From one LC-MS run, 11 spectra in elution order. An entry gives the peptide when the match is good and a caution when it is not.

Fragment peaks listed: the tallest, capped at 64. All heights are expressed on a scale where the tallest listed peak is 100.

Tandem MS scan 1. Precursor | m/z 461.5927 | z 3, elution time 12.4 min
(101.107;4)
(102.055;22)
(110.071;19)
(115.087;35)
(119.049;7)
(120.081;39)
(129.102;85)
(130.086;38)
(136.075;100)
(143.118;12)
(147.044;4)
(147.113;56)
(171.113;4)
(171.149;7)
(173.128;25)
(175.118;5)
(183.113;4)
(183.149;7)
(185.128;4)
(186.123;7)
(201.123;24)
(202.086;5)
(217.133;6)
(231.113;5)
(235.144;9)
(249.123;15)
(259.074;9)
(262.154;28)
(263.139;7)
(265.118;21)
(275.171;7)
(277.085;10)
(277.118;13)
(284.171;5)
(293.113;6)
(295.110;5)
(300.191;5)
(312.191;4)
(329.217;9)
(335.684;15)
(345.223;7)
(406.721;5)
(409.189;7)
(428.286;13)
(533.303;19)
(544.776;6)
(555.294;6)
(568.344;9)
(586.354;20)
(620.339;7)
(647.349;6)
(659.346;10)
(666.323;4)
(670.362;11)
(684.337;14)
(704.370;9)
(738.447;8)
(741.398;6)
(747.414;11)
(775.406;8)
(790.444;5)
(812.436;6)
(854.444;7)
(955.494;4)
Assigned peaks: -
Leading candidate: no reliable match

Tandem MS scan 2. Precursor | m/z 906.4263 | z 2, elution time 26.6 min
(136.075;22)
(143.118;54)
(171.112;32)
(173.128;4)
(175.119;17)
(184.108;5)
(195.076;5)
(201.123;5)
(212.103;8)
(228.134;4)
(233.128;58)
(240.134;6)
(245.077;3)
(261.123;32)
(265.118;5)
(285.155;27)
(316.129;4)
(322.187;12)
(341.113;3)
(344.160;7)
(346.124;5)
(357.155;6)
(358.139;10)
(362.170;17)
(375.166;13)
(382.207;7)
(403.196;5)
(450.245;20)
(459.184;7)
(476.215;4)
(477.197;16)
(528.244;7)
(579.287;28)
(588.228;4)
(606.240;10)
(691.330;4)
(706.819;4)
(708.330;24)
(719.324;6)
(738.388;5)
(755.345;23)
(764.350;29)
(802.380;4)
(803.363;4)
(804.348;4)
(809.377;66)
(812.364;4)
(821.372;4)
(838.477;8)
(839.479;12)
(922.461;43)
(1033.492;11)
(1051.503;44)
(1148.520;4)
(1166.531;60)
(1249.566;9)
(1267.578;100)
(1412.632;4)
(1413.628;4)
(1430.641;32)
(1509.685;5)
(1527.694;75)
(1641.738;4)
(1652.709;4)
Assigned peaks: -
Leading candidate: not identified

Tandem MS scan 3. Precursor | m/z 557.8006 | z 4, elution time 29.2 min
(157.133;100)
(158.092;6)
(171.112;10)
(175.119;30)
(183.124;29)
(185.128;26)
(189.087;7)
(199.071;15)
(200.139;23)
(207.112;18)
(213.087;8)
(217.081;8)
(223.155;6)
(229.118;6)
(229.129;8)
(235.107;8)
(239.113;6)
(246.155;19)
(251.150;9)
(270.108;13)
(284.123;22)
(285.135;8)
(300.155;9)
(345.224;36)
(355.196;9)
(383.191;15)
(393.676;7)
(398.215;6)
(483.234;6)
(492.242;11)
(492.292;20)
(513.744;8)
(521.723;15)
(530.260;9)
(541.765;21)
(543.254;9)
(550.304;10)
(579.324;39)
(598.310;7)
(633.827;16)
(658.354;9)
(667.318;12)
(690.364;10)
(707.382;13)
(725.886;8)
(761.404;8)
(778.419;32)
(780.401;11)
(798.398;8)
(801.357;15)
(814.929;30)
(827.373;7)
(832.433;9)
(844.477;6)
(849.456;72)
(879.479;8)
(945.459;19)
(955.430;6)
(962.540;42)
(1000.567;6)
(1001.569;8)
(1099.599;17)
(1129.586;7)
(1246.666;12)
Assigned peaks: -
Leading candidate: no reliable match

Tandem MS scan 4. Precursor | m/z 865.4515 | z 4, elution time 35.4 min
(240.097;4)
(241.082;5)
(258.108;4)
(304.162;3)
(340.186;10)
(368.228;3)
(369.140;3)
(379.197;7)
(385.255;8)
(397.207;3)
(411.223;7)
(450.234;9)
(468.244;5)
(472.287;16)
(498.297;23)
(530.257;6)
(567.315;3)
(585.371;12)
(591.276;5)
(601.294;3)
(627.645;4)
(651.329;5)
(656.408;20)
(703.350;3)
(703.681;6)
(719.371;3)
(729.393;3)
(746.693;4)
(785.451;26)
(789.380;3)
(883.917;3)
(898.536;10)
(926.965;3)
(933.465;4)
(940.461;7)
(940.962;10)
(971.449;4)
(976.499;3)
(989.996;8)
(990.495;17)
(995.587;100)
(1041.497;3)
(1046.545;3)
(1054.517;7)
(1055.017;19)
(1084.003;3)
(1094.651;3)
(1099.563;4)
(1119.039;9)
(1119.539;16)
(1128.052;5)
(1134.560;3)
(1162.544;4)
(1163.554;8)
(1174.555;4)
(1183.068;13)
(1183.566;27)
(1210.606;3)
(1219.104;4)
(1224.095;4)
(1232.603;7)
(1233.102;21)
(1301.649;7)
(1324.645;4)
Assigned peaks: -
Leading candidate: unassigned

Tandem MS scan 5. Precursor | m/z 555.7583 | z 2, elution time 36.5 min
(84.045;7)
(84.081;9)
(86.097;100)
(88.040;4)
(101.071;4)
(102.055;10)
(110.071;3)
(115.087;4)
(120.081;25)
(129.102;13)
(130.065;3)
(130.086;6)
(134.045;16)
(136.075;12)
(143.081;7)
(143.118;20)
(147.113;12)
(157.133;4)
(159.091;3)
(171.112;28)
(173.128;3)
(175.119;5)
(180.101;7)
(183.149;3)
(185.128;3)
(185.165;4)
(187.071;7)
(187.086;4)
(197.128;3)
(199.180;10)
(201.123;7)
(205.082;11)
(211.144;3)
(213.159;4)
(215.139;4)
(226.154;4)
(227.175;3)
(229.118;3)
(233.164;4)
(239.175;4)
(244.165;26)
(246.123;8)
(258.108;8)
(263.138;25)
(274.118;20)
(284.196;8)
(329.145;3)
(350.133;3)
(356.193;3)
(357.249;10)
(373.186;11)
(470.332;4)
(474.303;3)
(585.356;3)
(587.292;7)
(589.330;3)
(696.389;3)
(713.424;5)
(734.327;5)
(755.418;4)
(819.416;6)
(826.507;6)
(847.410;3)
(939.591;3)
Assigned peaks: 134.05 [y1 +D], 205.08 [y2 +A], 274.12 [b2 +SW], 373.19 [b3 +V], 187.07 [y2-H2O], 258.11 [y3-H2O], 246.12 [a2], 329.15 [int(GEAA)], 350.13 [int(YGE)], 84.05 [imm. E-H2O], 86.10 [imm. L/I], 88.04 [imm. D], 102.06 [imm. E], 136.08 [imm. Y], 159.09 [imm. W]
Leading candidate: SWVLYGEAAD (unlikely, 30%)

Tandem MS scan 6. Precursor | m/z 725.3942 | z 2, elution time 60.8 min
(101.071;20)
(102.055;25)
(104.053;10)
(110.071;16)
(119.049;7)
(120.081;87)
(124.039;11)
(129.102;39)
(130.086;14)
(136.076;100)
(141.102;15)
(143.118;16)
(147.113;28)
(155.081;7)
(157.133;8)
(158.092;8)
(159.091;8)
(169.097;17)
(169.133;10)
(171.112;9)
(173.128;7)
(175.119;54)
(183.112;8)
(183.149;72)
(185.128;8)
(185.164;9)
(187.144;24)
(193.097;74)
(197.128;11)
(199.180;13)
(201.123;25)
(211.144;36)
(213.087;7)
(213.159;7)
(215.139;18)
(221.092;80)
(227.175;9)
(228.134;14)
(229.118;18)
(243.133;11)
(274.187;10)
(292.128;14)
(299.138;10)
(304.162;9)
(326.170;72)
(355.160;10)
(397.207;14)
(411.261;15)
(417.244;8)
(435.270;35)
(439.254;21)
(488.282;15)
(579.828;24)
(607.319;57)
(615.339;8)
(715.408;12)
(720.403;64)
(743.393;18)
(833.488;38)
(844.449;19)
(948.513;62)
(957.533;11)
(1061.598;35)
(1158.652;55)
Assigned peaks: -
Leading candidate: unknown

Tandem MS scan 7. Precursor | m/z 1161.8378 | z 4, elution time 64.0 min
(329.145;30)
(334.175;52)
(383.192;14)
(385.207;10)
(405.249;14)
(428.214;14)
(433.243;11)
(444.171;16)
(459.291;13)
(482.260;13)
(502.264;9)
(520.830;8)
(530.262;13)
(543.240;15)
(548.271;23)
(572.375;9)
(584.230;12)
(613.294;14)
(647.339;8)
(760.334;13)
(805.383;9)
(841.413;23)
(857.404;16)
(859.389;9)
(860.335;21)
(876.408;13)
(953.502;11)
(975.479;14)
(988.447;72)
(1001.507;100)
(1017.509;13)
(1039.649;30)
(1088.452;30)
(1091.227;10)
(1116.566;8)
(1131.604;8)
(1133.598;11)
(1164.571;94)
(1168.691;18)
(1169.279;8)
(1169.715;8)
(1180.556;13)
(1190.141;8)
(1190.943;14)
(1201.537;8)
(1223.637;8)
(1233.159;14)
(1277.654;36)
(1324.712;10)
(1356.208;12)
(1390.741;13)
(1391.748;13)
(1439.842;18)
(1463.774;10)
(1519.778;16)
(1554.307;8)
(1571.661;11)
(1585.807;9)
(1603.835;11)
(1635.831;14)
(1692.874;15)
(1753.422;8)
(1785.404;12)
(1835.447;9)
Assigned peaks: -
Leading candidate: unassigned

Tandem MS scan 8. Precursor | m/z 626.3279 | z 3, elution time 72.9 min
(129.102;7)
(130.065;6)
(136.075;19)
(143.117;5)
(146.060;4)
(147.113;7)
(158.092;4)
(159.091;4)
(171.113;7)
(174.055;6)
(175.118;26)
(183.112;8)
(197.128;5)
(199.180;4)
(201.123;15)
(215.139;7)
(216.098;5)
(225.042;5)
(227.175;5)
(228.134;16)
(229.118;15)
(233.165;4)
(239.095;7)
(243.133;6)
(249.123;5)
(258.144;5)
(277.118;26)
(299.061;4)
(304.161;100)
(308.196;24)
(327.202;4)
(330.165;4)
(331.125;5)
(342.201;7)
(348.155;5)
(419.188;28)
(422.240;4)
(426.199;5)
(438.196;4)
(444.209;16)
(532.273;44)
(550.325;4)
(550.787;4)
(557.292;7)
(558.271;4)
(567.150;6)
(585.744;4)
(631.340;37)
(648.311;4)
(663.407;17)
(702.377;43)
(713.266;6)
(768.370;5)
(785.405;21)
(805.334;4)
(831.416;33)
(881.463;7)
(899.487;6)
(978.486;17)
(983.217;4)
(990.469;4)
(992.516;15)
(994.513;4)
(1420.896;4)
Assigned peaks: -
Leading candidate: none found
A peptide near this m/z would explain some peaks: LNTDIIDIFEAVIDER, charge 3, m/z 626.00; its peaks: 175.12 [y1], 228.13 [b2], 304.16 [y2], 419.19 [y3], 444.21 [b4], 532.27 [y4], 557.29 [b5], 631.34 [y5], 702.38 [y6], 785.41 [b7], 831.42 [y7], 978.49 [y8]

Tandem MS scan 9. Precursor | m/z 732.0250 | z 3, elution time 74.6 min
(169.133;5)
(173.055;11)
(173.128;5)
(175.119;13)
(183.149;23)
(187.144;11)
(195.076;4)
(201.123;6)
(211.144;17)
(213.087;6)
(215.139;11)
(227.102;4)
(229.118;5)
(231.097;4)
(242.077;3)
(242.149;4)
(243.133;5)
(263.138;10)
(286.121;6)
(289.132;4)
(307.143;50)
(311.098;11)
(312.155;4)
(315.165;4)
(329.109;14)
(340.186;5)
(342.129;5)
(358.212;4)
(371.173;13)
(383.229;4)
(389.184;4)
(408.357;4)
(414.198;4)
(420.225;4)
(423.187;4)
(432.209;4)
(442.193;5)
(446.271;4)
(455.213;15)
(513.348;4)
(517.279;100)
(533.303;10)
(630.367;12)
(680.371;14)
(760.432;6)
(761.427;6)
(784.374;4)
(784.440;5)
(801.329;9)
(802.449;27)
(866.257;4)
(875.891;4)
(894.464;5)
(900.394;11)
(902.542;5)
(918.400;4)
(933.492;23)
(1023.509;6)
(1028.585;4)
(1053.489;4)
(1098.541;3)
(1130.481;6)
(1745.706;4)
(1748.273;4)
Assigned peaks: -
Leading candidate: unidentified

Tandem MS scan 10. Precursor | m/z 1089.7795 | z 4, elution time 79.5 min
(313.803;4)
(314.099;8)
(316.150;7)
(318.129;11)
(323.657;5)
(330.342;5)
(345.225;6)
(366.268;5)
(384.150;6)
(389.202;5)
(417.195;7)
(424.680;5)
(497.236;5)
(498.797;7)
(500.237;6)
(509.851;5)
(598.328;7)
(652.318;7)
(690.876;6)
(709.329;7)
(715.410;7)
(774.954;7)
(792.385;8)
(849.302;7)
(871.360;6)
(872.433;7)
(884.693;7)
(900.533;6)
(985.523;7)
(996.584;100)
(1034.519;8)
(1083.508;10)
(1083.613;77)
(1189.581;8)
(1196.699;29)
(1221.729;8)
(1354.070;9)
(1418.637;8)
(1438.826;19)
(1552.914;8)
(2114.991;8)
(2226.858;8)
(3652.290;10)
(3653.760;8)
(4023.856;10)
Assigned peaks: -
Leading candidate: unknown

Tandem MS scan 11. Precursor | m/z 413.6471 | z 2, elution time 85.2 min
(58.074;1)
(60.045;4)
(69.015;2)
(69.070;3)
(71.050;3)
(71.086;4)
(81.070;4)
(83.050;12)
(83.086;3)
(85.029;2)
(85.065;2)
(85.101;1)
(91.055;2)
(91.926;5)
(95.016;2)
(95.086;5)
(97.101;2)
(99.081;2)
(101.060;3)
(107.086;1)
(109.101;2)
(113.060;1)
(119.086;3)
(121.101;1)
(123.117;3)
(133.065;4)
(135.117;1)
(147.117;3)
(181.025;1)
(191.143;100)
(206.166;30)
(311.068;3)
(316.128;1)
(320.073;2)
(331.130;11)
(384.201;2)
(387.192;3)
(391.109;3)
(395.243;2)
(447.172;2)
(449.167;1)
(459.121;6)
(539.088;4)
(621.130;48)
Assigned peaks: -
Leading candidate: no confident match

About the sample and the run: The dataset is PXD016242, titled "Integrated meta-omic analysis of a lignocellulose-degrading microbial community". Experimental condition: organism: SEM1b microbial consortium (Ruminiclostridium thermocellum, Coprothermobacter proteolyticus, Methanothermobacter thermautotrophicus and others); material: cells from culture; medium: spruce cellulose medium; time: 18 h. Proteins were cut into peptides with trypsin. The spectra come from Q Exactive, and fragmentation was by HCD.